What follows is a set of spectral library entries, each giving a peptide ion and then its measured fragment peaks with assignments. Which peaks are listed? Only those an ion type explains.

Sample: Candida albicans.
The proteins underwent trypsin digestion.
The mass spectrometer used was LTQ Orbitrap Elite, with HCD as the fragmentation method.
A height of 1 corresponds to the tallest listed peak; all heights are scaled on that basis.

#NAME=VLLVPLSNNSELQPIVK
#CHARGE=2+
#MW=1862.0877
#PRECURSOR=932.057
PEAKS
(101.072; 0.03) = imm Q
(129.103; 0.12) = y(1)-H2O
(130.087; 0.03) = y(1)-NH3
(147.114; 0.09) = y(1)
(169.134; 0.03) = int VP-CO
(173.130; 0.04) = int LS-CO
(183.150; 0.16) = int PL-CO
(185.166; 0.37) = a(2)
(197.129; 0.05) = int VP
(199.182; 0.03) = int LL-CO
(201.125; 0.06) = int LS
(202.083; 0.05) = int SN
(211.145; 0.12) = int PL
(213.161; 1.00) = b(2)
(227.177; 0.06) = int LL
(229.156; 0.09) = y(2)-NH3
(242.150; 0.02) = int LQ
(246.182; 0.08) = y(2)
(298.178; 0.04) = int PLS
(310.214; 0.05) = int LVP
(326.246; 0.65) = b(3)
(339.204; 0.03) = int LQP
(397.320; 0.05) = a(4)
(412.223; 0.03) = int PLSN
(425.313; 0.04) = b(4)
(456.320; 0.25) = y(4)
(567.356; 0.02) = y(5)-NH3
(584.381; 0.03) = y(5)
(697.464; 0.03) = y(6)
(711.388; 0.02) = y(13)-NH3^2
(719.903; 0.16) = y(13)^2
(913.534; 0.04) = y(8)
(1027.579; 0.03) = y(9)
(1141.635; 0.03) = y(10)
(1228.663; 0.12) = y(11)
(1341.735; 0.02) = y(12)
(1438.800; 0.45) = y(13)
P(correct): 99%

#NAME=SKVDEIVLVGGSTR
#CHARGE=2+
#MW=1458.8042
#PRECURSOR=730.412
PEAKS
(102.056; 0.17) = imm E
(112.088; 0.11) = imm R-NH3
(158.093; 0.22) = y(1)-NH3
(175.120; 1.00) = y(1)
(198.125; 0.17) = b(2)-H2O
(199.109; 0.15) = b(2)-NH3
(216.135; 0.75) = b(2)
(297.195; 0.19) = b(3)-H2O
(315.204; 0.34) = b(3)
(430.233; 0.13) = b(4)
(442.270; 0.13) = y(9)-H2O^2
(477.244; 0.44) = y(5)
(559.273; 0.14) = b(5)
(573.315; 0.24) = y(11)^2
(576.314; 0.32) = y(6)
(672.363; 0.15) = b(6)
(689.400; 0.50) = y(7)
(771.436; 0.11) = b(7)
(788.467; 0.74) = y(8)
(901.549; 0.33) = y(9)
(1030.593; 0.24) = y(10)
(1145.621; 0.65) = y(11)
(1244.694; 0.50) = y(12)
P(correct): 99%

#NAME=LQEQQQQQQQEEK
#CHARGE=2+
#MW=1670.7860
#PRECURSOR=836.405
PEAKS
(129.103; 0.15) = y(1)-H2O
(130.087; 0.42) = y(1)-NH3
(225.125; 0.28) = b(2)-NH3
(242.152; 0.92) = b(2)
(276.159; 0.16) = y(2)
(371.195; 0.37) = b(3)
(385.184; 0.21) = int QQQ
(387.189; 0.28) = y(3)-H2O
(533.260; 0.40) = y(4)
(627.311; 0.17) = b(5)
(642.307; 0.20) = y(10)-H2O^2
(644.286; 0.20) = y(5)-NH3
(661.320; 0.32) = y(5)
(770.859; 1.00) = y(12)-H2O^2
(772.346; 0.26) = y(6)-NH3
(789.373; 0.23) = y(6)
(1028.464; 0.18) = y(8)-NH3
(1045.482; 0.37) = y(8)
(1173.550; 0.31) = y(9)
(1430.635; 0.39) = y(11)
P(correct): 99%

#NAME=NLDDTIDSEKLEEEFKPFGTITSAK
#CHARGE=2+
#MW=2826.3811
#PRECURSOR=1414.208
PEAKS
(120.082; 0.07) = imm F
(129.103; 0.27) = y(1)-H2O
(147.113; 0.05) = y(1)
(200.141; 0.20) = a(2)
(217.134; 0.05) = int PF-CO
(228.135; 0.21) = b(2)
(245.131; 0.07) = int PF
(305.185; 0.09) = y(3)
(314.100; 0.09) = int DDT-H2O
(332.110; 0.11) = int DDT
(343.166; 0.04) = b(3)
(403.198; 0.11) = int PFGT
(406.233; 0.27) = y(4)
(445.195; 0.09) = int LDDT
(458.191; 0.07) = b(4)
(519.317; 0.09) = y(5)
(541.226; 0.12) = b(5)-H2O
(542.216; 0.08) = b(5)-NH3
(559.240; 0.22) = b(5)
(620.369; 0.06) = y(6)
(654.309; 0.07) = b(6)-H2O
(672.327; 0.07) = b(6)
(677.385; 0.17) = y(7)
(787.342; 0.07) = b(7)
(824.466; 0.05) = y(8)
(903.494; 0.09) = y(9)-H2O
(904.485; 0.08) = y(9)-NH3
(921.510; 1.00) = y(9)
(985.402; 0.06) = b(9)-H2O
(1021.031; 0.11) = y(18)^2
(1049.618; 0.22) = y(10)
(1078.542; 0.07) = y(19)^2
(1185.608; 0.18) = y(21)^2
(1196.665; 0.14) = y(11)
(1243.120; 0.07) = y(22)^2
(1243.618; 0.17) = y(22)^2 13C
(1244.602; 0.19) = b(11)
(1291.611; 0.06) = y(23)-H2O^2
(1300.635; 0.10) = y(23)^2
(1325.705; 0.14) = y(12)
(1332.656; 0.06) = b(24)-NH3^2
(1373.646; 0.07) = b(12)
(1405.207; 0.23) = precursor-H2O^2
(1405.704; 0.65) = precursor-NH3^2
(1454.731; 0.12) = y(13)
(1565.795; 0.07) = y(14)-H2O
(1583.792; 0.17) = y(14)
(1631.716; 0.06) = b(14)
(1696.854; 0.11) = y(15)
(1778.769; 0.09) = b(15)
(1906.925; 0.22) = b(16)
P(correct): 99%

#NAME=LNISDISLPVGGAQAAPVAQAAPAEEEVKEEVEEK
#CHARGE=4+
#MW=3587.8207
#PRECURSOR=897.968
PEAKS
(101.072; 0.24) = imm Q
(129.103; 0.21) = y(1)-H2O
(130.087; 0.09) = y(1)-NH3
(147.114; 0.14) = y(1)
(186.089; 0.09) = int GGA
(200.141; 0.16) = a(2)
(211.109; 0.11) = b(2)-NH3
(228.136; 1.00) = b(2)
(240.136; 0.12) = int AAP
(254.151; 0.16) = int PVG
(258.146; 0.10) = y(2)-H2O
(268.167; 0.41) = int APV
(271.142; 0.50) = int AQA
(276.157; 0.17) = y(2)
(298.141; 0.17) = int PAE
(311.173; 0.16) = int PVGG
(314.148; 0.13) = int GGAQ
(316.152; 0.15) = int ISD
(339.205; 0.16) = int AAPV
(341.219; 0.22) = b(3)
(342.179; 0.16) = int AQAA
(382.211; 0.16) = int PVGGA
(387.189; 0.11) = y(3)-H2O
(396.227; 0.35) = int PVAQ
(410.242; 0.27) = b(4)-H2O
(428.254; 0.10) = b(4)
(430.194; 0.10) = int NISD
(467.264; 0.40) = int PVAQA
(504.274; 0.09) = y(4)
(510.266; 0.48) = int PVGGAQ
(525.267; 0.09) = b(5)-H2O
(526.253; 0.10) = b(5)-NH3
(538.302; 0.47) = int PVAQAA
(543.278; 0.20) = b(5)
(556.231; 0.12) = int PAEEE
(633.309; 0.09) = y(5)
(639.342; 0.13) = b(6)-NH3
(694.683; 0.19) = y(19)^3
(725.388; 0.22) = b(7)-H2O
(743.398; 0.16) = b(7)
(762.357; 0.17) = y(6)
(772.875; 0.46) = y(13)^2
(808.392; 0.24) = y(14)^2
(838.473; 0.15) = b(8)-H2O
(839.462; 0.13) = b(8)-NH3
(843.910; 0.14) = y(15)^2
(856.479; 0.23) = b(8)
(890.453; 0.19) = y(7)
(943.460; 0.26) = y(17)^2
(1041.522; 0.83) = y(19)^2
(1077.045; 0.16) = y(20)^2
(1112.558; 0.08) = y(21)^2
(1118.577; 0.11) = y(9)
(1247.612; 0.10) = y(10)
(1376.646; 0.11) = y(11)
(1544.744; 0.93) = y(13)
(1615.787; 0.22) = y(14)
(1686.825; 0.19) = y(15)
P(correct): 99%

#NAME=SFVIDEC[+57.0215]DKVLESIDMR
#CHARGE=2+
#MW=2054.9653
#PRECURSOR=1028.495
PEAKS
(102.056; 0.23) = imm E
(120.082; 1.00) = imm F
(175.120; 0.33) = y(1)
(207.114; 0.35) = a(2)
(235.109; 0.68) = b(2)
(306.162; 0.70) = y(2)
(312.157; 0.32) = int LES-H2O
(330.170; 0.18) = int LES
(334.177; 0.37) = b(3)
(588.270; 0.53) = b(10)-H2O^2
(863.433; 0.43) = y(7)
(962.490; 0.18) = y(8)
(1090.576; 0.11) = y(9)
(1365.640; 0.11) = y(11)
(1609.717; 0.15) = y(13)
P(correct): 99%